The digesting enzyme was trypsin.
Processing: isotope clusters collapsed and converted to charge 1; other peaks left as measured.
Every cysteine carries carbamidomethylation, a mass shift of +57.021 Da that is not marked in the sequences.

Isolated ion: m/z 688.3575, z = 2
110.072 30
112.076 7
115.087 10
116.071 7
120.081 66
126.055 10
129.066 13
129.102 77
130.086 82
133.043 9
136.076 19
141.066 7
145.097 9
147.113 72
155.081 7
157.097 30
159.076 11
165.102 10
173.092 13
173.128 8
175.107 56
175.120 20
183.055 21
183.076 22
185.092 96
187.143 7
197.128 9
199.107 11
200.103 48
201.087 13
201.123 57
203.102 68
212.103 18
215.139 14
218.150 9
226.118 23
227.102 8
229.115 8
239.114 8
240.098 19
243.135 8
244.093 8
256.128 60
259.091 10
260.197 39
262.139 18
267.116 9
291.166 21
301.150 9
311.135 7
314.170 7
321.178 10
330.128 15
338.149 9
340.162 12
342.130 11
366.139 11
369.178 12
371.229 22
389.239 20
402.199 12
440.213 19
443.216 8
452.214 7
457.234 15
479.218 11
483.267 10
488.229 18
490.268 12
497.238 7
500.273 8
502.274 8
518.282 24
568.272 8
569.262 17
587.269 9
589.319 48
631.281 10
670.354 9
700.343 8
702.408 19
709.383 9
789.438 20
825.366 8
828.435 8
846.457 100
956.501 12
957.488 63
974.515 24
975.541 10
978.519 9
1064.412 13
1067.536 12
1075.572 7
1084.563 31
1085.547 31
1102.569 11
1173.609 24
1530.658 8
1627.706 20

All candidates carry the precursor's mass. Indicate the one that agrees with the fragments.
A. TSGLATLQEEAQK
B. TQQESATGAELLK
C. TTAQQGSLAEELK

C (TTAQQGSLAEELK). Matched b and y ion counts: 1 for A, 2 for B and 13 for C.

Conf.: confident
Labelled peaks: 147.113 is y1; 260.197 is y2; 389.239 is y3; 518.282 is y4; 589.319 is y5; 702.408 is y6; 789.438 is y7; 846.457 is y8; 974.515 is y9; 1102.569 is y10; 1173.609 is y11; 203.102 is b2; 402.199 is b4; 129.102 is y1-H2O; 130.086 is y1-NH3; 371.229 is y3-H2O; 500.273 is y4-H2O; 956.501 is y9-H2O; 957.488 is y9-NH3; 1084.563 is y10-H2O; 1085.547 is y10-NH3; 185.092 is b2-H2O; 256.128 is b3-H2O; 569.262 is b6-H2O; 175.107 is a2; 145.097 is int TA-CO; 155.081 is int TA-H2O; 173.092 is int TA; 173.128 is int SL-CO; 183.076 is int AE-H2O; 200.103 is int AQ; 201.087 is int AE; 201.123 is int SL; 215.139 is int EL-CO; 243.135 is int EL; 259.091 is int EE; 301.150 is int TAQ; 314.170 is int LAE; 330.128 is int AEE; 443.216 is int LAEE